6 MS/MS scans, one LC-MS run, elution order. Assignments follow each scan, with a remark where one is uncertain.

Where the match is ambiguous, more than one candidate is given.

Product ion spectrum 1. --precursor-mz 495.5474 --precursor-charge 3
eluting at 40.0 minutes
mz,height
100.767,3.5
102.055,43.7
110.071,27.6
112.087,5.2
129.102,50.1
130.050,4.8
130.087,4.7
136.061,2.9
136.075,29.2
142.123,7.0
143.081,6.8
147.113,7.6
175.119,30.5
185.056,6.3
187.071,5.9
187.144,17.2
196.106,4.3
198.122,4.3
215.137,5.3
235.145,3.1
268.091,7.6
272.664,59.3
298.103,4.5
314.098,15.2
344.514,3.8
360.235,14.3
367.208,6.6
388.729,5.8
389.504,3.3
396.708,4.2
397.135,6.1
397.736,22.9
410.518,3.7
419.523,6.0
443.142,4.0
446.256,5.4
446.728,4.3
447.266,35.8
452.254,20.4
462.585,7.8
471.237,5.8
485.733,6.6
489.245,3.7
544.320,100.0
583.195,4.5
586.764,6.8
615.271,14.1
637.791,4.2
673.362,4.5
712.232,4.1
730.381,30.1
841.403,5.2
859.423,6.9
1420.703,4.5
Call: LTS[+79.9663]DEEGEPSGKR
Estimated confidence: very high
Other possibilities: none
Assigned peaks: 175.119 -> y1+, 360.235 -> y3+, 447.266 -> y4+, 544.320 -> y5+, 272.664 -> y5++, 673.362 -> y6+, 730.381 -> y7+, 859.423 -> y8+, 215.137 -> b2+, 485.733 -> y9-H2O++, 586.764 -> y11-H3PO4++, 187.144 -> a2+, 187.071 -> int. EG, 102.055 -> imm E, 112.087 -> imm R-NH3

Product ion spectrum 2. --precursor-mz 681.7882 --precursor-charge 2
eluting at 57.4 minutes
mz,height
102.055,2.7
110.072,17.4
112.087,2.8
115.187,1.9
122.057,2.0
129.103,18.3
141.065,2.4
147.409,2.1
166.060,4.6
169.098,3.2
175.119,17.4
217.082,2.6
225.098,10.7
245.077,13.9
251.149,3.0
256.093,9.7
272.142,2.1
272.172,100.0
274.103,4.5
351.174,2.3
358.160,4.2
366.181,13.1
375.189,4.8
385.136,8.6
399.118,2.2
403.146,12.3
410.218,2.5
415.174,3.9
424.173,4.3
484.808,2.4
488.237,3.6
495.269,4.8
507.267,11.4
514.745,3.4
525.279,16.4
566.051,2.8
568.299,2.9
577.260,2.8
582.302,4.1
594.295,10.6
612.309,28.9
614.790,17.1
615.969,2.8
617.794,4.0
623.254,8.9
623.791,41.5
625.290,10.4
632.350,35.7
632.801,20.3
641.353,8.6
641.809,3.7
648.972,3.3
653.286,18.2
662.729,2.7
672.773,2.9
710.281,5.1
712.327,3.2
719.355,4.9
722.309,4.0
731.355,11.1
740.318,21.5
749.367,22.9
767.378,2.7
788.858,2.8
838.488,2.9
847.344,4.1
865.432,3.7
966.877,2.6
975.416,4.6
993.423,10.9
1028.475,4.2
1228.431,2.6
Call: GTDELHSPSS[+79.9663]PR
Estimated confidence: high
Other possibilities: GTDELHSPS[+79.9663]SPR (very low)
Positional isomers that this scan does not fully resolve.
Assigned peaks (best match): 175.119 -> y1+, 272.172 -> y2+, 623.254 -> y5+, 710.281 -> y6+, 847.344 -> y7+, 424.173 -> y7++, 274.103 -> b3+, 403.146 -> b4+, 653.286 -> b6+, 740.318 -> b7+, 525.279 -> y5-H3PO4+, 612.309 -> y6-H3PO4+, 749.367 -> y7-H3PO4+, 375.189 -> y7-H3PO4++, 415.174 -> y7-H2O++, 141.065 -> b2-H2O+, 256.093 -> b3-H2O+, 385.136 -> b4-H2O+, 722.309 -> b7-H2O+, 993.423 -> b10-H3PO4+, 625.290 -> a6+, 712.327 -> a7+, 632.801 -> precursor-H3PO4++, 672.773 -> precursor-H2O++, 217.082 -> int. TD, 225.098 -> int. HS, 245.077 -> int. DE, 251.149 -> int. LH, 358.160 -> int. DEL, 102.055 -> imm E, 110.072 -> imm H, 112.087 -> imm R-NH3

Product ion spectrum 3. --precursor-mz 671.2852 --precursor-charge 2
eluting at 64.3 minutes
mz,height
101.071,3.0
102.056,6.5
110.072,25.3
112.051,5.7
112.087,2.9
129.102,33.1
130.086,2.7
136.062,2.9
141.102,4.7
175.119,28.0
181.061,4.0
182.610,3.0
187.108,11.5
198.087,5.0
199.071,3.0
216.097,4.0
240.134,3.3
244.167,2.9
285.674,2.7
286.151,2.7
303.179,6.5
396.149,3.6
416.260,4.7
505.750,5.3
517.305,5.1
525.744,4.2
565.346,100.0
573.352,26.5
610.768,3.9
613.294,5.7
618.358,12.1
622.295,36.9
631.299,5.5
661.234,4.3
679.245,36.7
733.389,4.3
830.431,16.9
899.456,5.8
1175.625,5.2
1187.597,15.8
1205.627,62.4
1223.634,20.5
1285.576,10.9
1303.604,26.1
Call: ESQS[+79.9663]PDTTIQR
Estimated confidence: high
Other possibilities: none
Assigned peaks: 175.119 -> y1+, 303.179 -> y2+, 416.260 -> y3+, 517.305 -> y4+, 618.358 -> y5+, 733.389 -> y6+, 830.431 -> y7+, 286.151 -> y2-NH3+, 899.456 -> y8-H3PO4+, 199.071 -> b2-H2O+, 102.056 -> a1+, 622.295 -> precursor-H3PO4++, 101.071 -> imm Q, 112.087 -> imm R-NH3

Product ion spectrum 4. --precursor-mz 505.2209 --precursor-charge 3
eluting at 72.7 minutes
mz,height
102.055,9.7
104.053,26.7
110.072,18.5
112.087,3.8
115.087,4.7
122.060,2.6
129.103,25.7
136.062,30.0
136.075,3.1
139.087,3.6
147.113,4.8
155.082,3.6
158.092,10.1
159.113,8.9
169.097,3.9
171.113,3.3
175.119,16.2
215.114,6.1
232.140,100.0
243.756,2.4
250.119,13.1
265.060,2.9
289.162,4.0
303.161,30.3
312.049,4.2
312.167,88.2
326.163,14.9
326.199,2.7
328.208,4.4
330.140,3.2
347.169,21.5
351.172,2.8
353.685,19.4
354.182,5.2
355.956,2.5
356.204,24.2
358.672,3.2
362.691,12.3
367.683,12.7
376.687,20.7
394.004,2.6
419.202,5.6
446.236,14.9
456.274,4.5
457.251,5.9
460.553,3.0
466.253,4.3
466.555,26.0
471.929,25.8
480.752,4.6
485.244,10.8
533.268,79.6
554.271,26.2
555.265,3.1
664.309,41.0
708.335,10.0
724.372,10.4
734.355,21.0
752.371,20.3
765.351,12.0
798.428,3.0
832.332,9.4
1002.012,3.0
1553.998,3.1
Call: RAGAES[+79.9663]PTMSVDGR
Estimated confidence: very high
Other possibilities: none
Assigned peaks: 175.119 -> y1+, 232.140 -> y2+, 347.169 -> y3+, 446.236 -> y4+, 533.268 -> y5+, 664.309 -> y6+, 765.351 -> y7+, 356.204 -> b4+, 485.244 -> b5+, 158.092 -> y1-NH3+, 215.114 -> y2-NH3+, 330.140 -> y3-NH3+, 554.271 -> b6-H3PO4+, 326.163 -> b7-H3PO4++, 752.371 -> b8-H3PO4+, 832.332 -> b8-H2O+, 376.687 -> b8-H3PO4++, 328.208 -> a4+, 457.251 -> a5+, 265.060 -> int. S[+79.9663]P, 102.055 -> imm E, 104.053 -> imm M, 112.087 -> imm R-NH3

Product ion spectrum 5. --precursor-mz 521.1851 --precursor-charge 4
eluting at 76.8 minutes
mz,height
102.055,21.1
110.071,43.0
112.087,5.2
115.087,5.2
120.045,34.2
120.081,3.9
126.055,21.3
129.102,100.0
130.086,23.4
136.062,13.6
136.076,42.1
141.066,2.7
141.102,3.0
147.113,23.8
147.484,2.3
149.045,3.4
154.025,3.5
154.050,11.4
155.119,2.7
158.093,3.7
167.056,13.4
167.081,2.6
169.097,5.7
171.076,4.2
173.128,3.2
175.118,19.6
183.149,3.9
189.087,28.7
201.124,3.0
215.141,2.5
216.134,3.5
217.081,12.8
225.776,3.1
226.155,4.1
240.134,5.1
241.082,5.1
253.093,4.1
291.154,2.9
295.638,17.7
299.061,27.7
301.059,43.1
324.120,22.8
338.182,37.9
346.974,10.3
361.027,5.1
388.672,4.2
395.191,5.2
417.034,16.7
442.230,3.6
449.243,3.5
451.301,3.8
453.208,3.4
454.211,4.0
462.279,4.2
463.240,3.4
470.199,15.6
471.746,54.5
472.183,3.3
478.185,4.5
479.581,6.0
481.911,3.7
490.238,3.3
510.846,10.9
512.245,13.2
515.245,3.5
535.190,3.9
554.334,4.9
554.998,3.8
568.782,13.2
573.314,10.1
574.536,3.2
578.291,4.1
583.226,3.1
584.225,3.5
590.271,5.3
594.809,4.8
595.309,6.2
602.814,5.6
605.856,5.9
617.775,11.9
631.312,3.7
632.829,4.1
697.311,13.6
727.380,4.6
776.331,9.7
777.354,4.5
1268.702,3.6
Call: SEDGYHS[+79.9663]DGDYGEHDYR
Estimated confidence: low
Other possibilities: SEDGY[+79.9663]HSDGDYGEHDYR (low)
Positional isomers that this scan does not fully resolve.
Assigned peaks (best match): 175.118 -> y1+, 338.182 -> y2+, 453.208 -> y3+, 590.271 -> y4+, 295.638 -> y4++, 776.331 -> y6+, 388.672 -> y6++, 470.199 -> y7++, 510.846 -> y12+++, 217.081 -> b2+, 158.093 -> y1-NH3+, 189.087 -> a2+, 102.055 -> imm E, 110.071 -> imm H, 112.087 -> imm R-NH3, 136.076 -> imm Y

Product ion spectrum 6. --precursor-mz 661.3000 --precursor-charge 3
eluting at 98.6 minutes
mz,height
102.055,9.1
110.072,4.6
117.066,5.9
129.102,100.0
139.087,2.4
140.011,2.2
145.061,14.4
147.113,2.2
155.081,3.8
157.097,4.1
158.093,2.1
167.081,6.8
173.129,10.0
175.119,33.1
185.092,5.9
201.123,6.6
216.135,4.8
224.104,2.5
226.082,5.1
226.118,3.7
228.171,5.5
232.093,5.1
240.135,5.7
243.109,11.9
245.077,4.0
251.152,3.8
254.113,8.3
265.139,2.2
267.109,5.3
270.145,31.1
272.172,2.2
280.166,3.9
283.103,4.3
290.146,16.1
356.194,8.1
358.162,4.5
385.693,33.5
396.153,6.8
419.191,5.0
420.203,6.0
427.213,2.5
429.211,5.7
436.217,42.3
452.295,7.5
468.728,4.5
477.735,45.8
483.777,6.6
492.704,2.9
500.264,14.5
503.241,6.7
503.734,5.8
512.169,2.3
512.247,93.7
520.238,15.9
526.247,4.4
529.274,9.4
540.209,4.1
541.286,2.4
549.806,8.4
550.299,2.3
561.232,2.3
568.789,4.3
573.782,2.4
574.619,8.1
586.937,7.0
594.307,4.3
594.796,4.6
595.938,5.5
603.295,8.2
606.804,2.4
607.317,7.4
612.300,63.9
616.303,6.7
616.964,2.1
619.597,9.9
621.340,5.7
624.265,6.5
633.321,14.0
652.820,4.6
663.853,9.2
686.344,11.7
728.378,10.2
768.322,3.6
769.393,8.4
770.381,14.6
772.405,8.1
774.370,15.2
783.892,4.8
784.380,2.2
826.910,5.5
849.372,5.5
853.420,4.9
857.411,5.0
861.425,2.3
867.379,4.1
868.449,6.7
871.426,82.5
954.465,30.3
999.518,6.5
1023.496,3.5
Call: SGSS[+79.9663]QELDVKPSASPQER
Estimated confidence: high
Other possibilities: none
Assigned peaks: 175.119 -> y1+, 529.274 -> y4+, 265.139 -> y4++, 616.303 -> y5+, 774.370 -> y7+, 871.426 -> y8+, 436.217 -> y8++, 999.518 -> y9+, 500.264 -> y9++, 549.806 -> y10++, 607.317 -> y11++, 663.853 -> y12++, 728.378 -> y13++, 145.061 -> b2+, 232.093 -> b3+, 158.093 -> y1-NH3+, 512.247 -> y4-NH3+, 853.420 -> y8-H2O+, 427.213 -> y8-H2O++, 541.286 -> y10-NH3++, 783.892 -> y14-NH3++, 826.910 -> y15-H3PO4++, 867.379 -> y15-NH3++, 117.066 -> a2+, 358.162 -> int. ELD, 102.055 -> imm E

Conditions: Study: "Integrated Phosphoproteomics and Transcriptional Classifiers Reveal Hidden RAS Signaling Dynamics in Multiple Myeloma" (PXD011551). The origin of the sample is Homo sapiens. Experimental condition: health: multiple myeloma; strain: AMO-1; extract: phosphopeptide enrichment (Fe3+-IMAC). Digestion: trypsin. Peptides were fragmented with HCD and the spectra were recorded on Q Exactive Plus.